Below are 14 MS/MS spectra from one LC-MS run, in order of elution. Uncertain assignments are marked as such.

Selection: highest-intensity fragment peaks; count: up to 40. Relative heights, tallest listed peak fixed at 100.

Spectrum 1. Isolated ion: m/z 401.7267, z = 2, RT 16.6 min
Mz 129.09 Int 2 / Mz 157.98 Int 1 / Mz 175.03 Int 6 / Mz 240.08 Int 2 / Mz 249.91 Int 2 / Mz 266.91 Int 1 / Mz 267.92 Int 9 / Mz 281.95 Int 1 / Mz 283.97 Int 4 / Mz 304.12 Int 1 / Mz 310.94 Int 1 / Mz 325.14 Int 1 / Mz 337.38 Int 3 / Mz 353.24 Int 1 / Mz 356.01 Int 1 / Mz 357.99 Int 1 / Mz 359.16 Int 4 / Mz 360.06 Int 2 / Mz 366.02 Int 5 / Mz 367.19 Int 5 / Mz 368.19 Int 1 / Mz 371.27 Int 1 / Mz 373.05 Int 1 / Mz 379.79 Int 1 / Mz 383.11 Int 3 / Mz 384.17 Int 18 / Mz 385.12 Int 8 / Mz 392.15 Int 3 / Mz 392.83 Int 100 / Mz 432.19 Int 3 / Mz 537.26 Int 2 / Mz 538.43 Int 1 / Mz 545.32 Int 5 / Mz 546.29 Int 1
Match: none found

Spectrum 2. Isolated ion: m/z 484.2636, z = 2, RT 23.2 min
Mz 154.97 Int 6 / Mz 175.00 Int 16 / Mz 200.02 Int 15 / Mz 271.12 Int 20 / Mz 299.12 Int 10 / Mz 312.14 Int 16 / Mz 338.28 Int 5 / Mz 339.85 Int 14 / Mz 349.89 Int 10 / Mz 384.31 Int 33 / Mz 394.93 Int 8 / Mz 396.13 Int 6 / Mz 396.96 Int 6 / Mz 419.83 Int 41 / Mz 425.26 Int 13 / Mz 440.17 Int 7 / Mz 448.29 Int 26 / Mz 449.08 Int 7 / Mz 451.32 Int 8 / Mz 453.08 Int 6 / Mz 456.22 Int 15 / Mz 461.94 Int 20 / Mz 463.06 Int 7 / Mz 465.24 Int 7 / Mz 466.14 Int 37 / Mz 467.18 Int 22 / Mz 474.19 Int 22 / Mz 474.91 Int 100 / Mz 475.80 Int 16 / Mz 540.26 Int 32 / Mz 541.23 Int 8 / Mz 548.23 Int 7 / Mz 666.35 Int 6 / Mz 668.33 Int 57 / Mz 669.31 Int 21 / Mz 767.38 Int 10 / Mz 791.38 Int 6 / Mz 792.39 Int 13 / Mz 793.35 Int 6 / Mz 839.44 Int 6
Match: unassigned

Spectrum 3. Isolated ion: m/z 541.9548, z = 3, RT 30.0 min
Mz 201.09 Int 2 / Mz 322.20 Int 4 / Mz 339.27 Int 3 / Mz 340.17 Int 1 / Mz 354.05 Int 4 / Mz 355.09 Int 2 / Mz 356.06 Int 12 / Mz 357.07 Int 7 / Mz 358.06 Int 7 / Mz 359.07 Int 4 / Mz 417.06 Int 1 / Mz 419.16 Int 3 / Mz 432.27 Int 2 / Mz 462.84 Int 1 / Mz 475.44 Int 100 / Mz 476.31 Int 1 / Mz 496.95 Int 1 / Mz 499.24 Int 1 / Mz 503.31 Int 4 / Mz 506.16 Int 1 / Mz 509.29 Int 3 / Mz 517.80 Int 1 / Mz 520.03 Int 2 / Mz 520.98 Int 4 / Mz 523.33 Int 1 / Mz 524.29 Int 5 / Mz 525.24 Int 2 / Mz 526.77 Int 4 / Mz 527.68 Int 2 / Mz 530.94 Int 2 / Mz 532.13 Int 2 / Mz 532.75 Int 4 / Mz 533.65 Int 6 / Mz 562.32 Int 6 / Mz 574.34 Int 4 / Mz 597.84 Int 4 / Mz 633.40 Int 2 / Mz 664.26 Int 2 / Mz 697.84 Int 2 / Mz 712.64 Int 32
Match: VTPGIRPAQAAGDDQK (0.45)
Ions assigned: [(475.44, "y14³⁺"), (562.32, "y5"), (712.64, "y14²⁺")]

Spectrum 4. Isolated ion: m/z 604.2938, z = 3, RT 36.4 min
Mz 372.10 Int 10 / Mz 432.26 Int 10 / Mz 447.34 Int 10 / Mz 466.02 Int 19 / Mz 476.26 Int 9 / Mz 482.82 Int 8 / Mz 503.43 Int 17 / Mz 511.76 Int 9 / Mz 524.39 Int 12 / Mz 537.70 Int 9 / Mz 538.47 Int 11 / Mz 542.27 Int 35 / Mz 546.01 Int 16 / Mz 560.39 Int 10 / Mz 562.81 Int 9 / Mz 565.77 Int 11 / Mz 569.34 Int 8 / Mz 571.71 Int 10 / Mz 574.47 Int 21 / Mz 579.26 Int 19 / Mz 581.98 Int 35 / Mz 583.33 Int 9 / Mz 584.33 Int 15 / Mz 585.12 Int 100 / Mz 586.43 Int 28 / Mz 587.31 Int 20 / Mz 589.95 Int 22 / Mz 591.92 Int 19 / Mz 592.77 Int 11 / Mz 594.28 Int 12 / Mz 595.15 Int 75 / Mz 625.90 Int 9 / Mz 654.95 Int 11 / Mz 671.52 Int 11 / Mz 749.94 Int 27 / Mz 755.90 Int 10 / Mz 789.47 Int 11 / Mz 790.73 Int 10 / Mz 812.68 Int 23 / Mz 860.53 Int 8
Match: no confident match

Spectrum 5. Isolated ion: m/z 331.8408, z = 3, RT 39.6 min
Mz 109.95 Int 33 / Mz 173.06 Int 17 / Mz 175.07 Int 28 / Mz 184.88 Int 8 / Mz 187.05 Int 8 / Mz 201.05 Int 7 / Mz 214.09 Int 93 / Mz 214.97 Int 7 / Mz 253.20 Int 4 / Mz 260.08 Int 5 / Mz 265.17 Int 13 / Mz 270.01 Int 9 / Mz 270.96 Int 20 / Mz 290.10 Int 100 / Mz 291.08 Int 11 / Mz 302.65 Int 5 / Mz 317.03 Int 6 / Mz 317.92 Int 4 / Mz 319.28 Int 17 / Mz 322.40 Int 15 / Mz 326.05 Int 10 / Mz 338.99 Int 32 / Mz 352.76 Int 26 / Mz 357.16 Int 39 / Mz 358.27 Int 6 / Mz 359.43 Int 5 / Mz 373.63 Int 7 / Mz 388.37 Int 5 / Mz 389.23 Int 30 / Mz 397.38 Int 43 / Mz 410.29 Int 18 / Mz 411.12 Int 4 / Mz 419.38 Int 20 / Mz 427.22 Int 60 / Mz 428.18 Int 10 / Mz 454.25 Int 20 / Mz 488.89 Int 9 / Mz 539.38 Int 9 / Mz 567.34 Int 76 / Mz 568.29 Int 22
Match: not identified

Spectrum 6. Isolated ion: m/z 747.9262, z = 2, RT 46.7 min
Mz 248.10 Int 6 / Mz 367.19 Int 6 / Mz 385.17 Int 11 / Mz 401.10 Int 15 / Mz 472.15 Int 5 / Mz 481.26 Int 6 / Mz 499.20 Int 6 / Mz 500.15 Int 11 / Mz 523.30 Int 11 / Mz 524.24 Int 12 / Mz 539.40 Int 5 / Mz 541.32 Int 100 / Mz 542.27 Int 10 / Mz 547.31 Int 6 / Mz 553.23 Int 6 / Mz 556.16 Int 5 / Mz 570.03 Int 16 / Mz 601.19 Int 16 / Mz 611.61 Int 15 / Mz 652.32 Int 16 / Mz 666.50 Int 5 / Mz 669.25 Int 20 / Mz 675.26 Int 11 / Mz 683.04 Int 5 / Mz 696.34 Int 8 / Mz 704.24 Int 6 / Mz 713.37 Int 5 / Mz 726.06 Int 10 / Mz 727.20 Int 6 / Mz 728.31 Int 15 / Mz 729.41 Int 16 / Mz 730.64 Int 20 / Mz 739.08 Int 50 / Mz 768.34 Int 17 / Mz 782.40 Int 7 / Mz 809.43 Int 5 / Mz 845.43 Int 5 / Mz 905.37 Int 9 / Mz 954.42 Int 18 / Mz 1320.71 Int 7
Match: INEAAAVLGDPLRR (0.90)
Ions assigned: [(481.26, "b5-H2O"), (499.20, "b5"), (523.30, "y4-H2O"), (524.24, "y4-NH3"), (541.32, "y4"), (553.23, "b6-NH3"), (570.03, "y11²⁺"), (652.32, "b7-NH3"), (669.25, "b7"), (696.34, "y6-NH3"), (713.37, "y6"), (739.08, "precursor-H2O²⁺"), (782.40, "b8"), (809.43, "y7-NH3"), (954.42, "b10"), (1320.71, "b13")]

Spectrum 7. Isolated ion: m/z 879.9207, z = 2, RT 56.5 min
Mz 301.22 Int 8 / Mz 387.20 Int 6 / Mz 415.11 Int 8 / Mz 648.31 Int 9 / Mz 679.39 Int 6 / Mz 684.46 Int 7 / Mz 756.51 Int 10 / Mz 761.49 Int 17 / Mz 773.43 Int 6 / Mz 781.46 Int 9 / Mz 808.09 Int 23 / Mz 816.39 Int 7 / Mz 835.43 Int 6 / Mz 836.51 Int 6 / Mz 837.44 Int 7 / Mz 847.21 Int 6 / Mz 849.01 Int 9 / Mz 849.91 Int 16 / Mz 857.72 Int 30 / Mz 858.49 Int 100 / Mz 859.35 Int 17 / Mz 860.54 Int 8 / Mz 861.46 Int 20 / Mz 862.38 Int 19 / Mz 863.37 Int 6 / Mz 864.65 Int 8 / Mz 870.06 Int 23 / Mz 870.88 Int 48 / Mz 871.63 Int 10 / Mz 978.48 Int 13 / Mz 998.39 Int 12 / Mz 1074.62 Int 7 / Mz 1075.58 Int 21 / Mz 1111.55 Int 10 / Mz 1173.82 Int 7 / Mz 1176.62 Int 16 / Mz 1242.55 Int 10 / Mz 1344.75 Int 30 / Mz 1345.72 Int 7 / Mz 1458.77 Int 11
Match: no reliable match

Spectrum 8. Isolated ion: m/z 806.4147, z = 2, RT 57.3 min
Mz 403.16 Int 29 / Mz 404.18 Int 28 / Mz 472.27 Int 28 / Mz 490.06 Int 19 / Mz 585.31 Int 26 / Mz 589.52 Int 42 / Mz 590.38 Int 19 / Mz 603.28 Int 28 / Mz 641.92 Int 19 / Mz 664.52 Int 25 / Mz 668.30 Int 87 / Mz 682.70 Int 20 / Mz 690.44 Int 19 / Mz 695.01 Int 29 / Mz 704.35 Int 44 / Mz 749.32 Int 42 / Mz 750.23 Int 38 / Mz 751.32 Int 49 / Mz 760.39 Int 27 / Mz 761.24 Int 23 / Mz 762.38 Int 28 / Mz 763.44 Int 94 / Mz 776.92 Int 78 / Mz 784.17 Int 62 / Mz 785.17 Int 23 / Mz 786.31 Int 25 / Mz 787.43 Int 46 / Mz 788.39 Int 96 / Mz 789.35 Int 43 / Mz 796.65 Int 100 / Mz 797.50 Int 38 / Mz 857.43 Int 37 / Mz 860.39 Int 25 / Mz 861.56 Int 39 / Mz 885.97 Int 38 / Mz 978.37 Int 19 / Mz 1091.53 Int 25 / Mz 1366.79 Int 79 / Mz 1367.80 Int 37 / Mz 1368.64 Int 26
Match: IYPEYLQDAFQPK (0.45)
Ions assigned: [(668.30, "y11²⁺"), (1091.53, "y9-H2O")]

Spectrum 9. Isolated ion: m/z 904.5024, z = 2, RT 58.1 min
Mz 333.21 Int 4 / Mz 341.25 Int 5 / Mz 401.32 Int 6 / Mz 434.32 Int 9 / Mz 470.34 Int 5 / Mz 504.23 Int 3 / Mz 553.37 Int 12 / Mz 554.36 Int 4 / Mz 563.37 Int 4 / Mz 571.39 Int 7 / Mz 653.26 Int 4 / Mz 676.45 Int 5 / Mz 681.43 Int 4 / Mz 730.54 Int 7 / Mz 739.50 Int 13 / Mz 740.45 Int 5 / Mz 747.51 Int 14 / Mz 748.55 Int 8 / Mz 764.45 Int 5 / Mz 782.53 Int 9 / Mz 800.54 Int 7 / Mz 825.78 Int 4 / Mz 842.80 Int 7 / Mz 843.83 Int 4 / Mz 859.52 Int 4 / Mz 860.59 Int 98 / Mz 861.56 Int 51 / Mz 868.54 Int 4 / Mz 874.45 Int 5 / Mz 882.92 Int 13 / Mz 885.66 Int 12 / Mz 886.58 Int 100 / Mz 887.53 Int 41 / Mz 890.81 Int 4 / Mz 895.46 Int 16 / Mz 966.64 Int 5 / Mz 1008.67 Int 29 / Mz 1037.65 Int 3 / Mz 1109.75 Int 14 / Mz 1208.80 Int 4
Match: IATGEQVTPPQLVDALR (0.60)
Ions assigned: [(341.25, "y3-H2O"), (681.43, "b7-H2O"), (782.53, "b8-H2O"), (800.54, "b8"), (895.46, "precursor-H2O²⁺"), (966.64, "a10"), (1008.67, "y9"), (1109.75, "y10"), (1208.80, "y11")]

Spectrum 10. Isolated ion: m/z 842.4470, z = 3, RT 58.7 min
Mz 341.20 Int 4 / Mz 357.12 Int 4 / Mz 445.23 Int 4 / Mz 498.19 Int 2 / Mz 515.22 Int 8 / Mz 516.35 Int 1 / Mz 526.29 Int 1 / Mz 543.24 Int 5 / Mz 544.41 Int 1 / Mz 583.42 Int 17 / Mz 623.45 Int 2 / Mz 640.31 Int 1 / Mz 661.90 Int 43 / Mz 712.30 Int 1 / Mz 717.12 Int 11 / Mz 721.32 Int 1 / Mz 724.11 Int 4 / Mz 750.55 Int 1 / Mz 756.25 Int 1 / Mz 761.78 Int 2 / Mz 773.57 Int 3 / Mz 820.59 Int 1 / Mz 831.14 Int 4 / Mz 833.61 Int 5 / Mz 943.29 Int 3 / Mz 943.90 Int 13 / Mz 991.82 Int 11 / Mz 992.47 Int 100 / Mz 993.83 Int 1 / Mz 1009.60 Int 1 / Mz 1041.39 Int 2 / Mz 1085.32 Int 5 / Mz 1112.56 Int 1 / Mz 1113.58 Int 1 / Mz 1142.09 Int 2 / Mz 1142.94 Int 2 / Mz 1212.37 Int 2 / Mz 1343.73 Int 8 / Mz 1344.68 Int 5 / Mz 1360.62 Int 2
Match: IENWPPENLPAVPGRPVVDVGRGG (0.90)
Ions assigned: [(357.12, "b3"), (445.23, "y5"), (515.22, "a4"), (583.42, "y12²⁺"), (661.90, "y20³⁺"), (717.12, "y15²⁺"), (761.78, "y22³⁺"), (773.57, "y16²⁺"), (943.90, "y19²⁺"), (992.47, "y20²⁺"), (1041.39, "b19²⁺"), (1085.32, "y21²⁺"), (1142.09, "y22²⁺"), (1343.73, "b12-NH3"), (1344.68, "b12-NH3+i"), (1360.62, "b12")]

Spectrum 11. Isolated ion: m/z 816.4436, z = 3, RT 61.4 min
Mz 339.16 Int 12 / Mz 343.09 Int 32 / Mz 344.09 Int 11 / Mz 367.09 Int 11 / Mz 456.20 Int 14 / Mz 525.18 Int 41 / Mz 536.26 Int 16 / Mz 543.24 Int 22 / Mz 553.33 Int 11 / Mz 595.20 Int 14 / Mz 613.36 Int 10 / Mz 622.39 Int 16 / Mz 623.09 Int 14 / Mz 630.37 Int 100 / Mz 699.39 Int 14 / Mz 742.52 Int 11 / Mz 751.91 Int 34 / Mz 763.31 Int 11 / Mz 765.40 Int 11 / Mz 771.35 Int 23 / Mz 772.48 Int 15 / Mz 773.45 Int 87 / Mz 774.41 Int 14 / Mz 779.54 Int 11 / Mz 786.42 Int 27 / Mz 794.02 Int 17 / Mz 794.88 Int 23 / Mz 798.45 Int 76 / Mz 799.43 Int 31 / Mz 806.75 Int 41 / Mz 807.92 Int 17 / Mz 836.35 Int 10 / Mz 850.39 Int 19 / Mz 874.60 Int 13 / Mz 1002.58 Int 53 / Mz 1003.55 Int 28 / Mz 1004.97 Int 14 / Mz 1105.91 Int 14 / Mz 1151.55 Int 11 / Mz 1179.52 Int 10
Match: YLRAQIISPLLGQSAHYPTYR (0.55)
Ions assigned: [(536.26, "y4"), (699.39, "y5"), (751.91, "y13²⁺"), (771.35, "b14²⁺"), (786.42, "y14-H2O²⁺"), (806.75, "b15²⁺"), (836.35, "y6"), (1004.97, "b18²⁺"), (1179.52, "y10")]

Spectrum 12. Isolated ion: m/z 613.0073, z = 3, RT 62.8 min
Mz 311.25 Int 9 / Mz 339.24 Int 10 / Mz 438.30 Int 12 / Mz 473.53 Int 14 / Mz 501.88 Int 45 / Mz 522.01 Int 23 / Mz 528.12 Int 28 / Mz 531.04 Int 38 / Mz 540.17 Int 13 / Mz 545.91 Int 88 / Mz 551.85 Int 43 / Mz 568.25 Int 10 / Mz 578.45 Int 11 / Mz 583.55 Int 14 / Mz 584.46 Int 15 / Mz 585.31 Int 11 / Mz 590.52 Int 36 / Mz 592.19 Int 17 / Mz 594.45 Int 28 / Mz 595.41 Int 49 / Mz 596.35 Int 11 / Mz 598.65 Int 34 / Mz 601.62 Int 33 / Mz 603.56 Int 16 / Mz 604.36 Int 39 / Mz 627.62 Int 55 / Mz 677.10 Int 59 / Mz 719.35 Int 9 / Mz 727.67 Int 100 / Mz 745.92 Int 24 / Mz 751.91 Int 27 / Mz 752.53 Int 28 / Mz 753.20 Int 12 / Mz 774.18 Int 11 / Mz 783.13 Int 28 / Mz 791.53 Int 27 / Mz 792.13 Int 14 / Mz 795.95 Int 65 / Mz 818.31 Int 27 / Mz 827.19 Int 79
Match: ALAQTVPAEVDAVFLHR (0.90)
Ions assigned: [(528.12, "y14³⁺"), (551.85, "y15³⁺"), (627.62, "y11²⁺"), (677.10, "y12²⁺"), (727.67, "y13²⁺"), (752.53, "b8"), (791.53, "y14²⁺"), (827.19, "y15²⁺")]

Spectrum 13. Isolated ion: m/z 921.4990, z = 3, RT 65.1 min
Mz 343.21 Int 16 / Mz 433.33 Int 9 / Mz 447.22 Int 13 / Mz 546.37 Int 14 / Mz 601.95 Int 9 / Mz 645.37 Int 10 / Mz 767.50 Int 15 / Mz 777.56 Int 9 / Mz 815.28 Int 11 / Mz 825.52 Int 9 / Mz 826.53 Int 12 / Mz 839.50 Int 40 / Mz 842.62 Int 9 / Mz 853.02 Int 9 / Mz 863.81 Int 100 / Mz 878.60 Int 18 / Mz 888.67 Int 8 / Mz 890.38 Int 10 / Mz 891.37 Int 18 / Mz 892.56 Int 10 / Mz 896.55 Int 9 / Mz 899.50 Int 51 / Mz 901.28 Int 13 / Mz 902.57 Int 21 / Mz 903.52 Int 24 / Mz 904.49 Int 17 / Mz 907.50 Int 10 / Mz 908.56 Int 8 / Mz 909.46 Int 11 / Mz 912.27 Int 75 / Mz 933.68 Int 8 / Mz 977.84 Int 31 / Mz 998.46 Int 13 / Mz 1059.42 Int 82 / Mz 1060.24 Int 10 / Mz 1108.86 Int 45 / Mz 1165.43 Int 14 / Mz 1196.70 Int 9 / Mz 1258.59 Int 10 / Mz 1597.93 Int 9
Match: no peptide assigned

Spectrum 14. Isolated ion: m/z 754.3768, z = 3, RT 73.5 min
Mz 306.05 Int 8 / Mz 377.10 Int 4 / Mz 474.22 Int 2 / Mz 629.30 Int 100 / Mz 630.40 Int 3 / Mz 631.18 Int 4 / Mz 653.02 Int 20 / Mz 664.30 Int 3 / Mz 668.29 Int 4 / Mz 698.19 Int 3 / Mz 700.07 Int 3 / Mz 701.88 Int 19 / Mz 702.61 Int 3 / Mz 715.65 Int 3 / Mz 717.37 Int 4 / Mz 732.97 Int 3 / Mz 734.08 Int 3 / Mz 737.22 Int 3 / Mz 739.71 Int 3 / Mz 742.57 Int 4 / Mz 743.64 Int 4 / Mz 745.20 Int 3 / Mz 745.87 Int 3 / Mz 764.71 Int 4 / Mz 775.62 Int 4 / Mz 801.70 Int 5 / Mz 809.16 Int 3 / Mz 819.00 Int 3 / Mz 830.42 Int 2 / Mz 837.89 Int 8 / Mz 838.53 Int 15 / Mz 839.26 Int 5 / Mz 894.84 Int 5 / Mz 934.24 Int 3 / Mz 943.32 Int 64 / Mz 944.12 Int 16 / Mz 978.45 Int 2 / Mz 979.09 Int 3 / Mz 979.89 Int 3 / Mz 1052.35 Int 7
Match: unidentified

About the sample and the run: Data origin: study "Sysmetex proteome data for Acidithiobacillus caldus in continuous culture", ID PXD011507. The specimen is from Acidithiobacillus caldus. Reference proteome of the acidophilic sulfur-oxidising bacterium Acidithiobacillus caldus grown axenically in continuous culture, part of a biomining project studying planktonic and biofilm cells of single and mixed acidophile cultures on chalcopyrite. Acetone-precipitated proteins dissolved in urea/thiourea, reduced with DTT, alkylated with iodoacetamide, digested with LysC then trypsin, desalted on STAGE tips; nano-LC with a 180 min gradient, Orbitrap MS/MS, positive mode, data-dependent acquisition. Sample details: strain: DSM 8584; genome: GCF_000175575.2; setting: axenic continuous culture, 38 °C; medium: Mackintosh basal salt medium with 5 mM potassium tetrathionate, pH 2.0. Proteins were cut into peptides with trypsin. Fragmentation by CID; spectra measured on LTQ Orbitrap Elite. Fragment m/z values are accurate only to about 0.5.